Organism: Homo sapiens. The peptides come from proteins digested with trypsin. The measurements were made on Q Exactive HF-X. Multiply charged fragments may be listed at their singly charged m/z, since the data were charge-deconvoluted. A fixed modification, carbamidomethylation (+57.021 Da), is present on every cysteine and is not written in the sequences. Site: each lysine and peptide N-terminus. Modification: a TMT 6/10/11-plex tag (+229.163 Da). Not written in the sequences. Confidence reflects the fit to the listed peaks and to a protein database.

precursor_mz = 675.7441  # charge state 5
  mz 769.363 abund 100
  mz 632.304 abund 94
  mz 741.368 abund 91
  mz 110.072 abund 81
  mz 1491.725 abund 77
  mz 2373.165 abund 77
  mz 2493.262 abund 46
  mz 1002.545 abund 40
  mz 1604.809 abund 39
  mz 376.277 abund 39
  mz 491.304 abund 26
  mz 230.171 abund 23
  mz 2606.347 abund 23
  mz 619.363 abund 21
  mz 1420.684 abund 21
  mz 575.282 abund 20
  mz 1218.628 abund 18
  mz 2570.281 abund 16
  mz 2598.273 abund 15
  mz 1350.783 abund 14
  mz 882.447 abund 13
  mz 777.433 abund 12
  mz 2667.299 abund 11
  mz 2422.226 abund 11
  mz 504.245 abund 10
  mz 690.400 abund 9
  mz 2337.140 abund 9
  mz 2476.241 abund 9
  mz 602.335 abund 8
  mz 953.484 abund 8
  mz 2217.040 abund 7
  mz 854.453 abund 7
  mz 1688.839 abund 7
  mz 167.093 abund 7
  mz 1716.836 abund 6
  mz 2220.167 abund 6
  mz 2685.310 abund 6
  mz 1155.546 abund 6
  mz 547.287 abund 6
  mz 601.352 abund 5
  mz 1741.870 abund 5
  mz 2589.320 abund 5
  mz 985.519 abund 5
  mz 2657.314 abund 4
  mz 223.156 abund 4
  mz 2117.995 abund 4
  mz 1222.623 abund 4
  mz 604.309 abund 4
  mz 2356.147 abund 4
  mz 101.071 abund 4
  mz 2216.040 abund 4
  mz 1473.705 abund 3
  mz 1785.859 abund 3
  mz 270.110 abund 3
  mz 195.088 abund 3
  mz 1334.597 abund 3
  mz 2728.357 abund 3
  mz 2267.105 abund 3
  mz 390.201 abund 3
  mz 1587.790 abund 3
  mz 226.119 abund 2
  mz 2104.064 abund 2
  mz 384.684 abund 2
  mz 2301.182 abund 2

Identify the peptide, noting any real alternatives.
1) CGGAGHIASDCKFQRPGDPQSAQDK (prob. 99%)

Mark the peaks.
m/z 376.277: y1+
m/z 491.304: y2+
m/z 619.363: y3+
m/z 690.400: y4+
m/z 777.433: y5+
m/z 1002.545: y7+
m/z 2220.167: y15+
m/z 2422.226: y17+
m/z 2493.262: y18+
m/z 2606.347: y19+
m/z 390.201: b1+
m/z 504.245: b3+
m/z 575.282: b4+
m/z 632.304: b5+
m/z 769.363: b6+
m/z 882.447: b7+
m/z 953.484: b8+
m/z 1155.546: b10+
m/z 2104.064: b15+
m/z 2373.165: b18+
m/z 2598.273: b20+
m/z 2685.310: b21+
m/z 601.352: y3-H2O+
m/z 602.335: y3-NH3+
m/z 985.519: y7-NH3+
m/z 2476.241: y18-NH3+
m/z 2589.320: y19-NH3+
m/z 2356.147: b18-NH3+
m/z 2667.299: b21-H2O+
m/z 547.287: a4+
m/z 604.309: a5+
m/z 741.368: a6+
m/z 854.453: a7+
m/z 2570.281: a20+
m/z 2657.314: a21+
m/z 167.093: internal GH-CO
m/z 195.088: internal GH
m/z 226.119: internal PQ
m/z 270.110: internal PGD
m/z 101.071: immonium Q
m/z 110.072: immonium H
m/z 230.171: whole tag

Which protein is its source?
Splicing factor 1 (SF1, Q15637), residues 282 to 306.

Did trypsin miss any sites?
Missed after K12; count 1.